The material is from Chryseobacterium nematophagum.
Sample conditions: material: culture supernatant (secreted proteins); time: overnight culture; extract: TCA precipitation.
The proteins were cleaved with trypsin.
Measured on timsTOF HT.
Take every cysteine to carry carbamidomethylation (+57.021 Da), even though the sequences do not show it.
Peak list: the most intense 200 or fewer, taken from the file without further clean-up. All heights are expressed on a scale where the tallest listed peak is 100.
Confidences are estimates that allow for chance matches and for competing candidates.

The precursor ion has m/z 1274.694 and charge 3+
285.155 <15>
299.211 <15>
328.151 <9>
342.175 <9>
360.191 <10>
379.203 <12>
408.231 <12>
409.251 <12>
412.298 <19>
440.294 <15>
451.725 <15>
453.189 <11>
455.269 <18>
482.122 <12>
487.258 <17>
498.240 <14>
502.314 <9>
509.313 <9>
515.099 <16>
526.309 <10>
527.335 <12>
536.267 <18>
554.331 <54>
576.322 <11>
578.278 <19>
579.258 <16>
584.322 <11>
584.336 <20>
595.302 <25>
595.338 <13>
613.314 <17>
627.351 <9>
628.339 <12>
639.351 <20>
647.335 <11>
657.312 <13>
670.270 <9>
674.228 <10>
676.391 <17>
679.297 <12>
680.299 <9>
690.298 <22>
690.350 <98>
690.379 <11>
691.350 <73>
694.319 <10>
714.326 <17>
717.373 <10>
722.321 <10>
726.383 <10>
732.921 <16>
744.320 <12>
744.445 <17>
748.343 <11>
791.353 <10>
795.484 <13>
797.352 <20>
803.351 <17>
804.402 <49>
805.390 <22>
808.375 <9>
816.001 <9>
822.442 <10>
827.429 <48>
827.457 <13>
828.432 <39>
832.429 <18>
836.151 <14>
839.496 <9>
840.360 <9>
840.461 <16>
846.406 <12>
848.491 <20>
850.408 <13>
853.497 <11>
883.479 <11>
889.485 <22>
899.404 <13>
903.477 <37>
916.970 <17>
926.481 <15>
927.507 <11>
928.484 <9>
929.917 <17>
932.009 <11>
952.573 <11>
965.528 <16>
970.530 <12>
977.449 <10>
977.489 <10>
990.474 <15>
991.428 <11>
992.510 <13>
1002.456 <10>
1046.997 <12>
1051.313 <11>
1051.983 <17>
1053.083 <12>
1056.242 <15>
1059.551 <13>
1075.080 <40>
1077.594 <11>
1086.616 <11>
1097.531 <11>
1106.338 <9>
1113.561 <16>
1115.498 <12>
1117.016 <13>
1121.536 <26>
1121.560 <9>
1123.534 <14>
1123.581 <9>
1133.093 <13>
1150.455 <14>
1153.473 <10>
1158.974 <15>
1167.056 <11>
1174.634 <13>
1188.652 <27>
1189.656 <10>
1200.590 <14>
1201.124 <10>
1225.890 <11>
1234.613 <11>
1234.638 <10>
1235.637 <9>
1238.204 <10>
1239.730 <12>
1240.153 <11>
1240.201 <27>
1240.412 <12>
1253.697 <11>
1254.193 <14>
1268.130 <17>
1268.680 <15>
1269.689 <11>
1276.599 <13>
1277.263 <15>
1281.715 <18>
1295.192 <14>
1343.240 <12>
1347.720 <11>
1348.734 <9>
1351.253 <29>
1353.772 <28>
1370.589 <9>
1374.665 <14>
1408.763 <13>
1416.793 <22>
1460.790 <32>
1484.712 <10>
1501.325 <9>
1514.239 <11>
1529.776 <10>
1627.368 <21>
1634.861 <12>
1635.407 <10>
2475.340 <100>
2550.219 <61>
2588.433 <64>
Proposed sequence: AGVVLNPSTPVLMLEDIIADVDLVLLMSVNPGFGGQK
How sure: low, 60%
Precursor neutral mass: 3821.060 Da
Peak identities: 440.294 b5+, 487.258 int. LMLE, 554.331 b6+, 690.350 y7+, 691.350 y7+ isotope, 804.402 y8+, 822.442 b9-NH3+, 903.477 y9+, 1121.536 y11+, 1234.638 y12+, 1235.637 y12+ isotope, 1268.680 precursor-H2O+++, 1347.720 y13+, 1348.734 y13+ isotope, 1634.861 y31++, 2475.340 b24+, 2588.433 b25+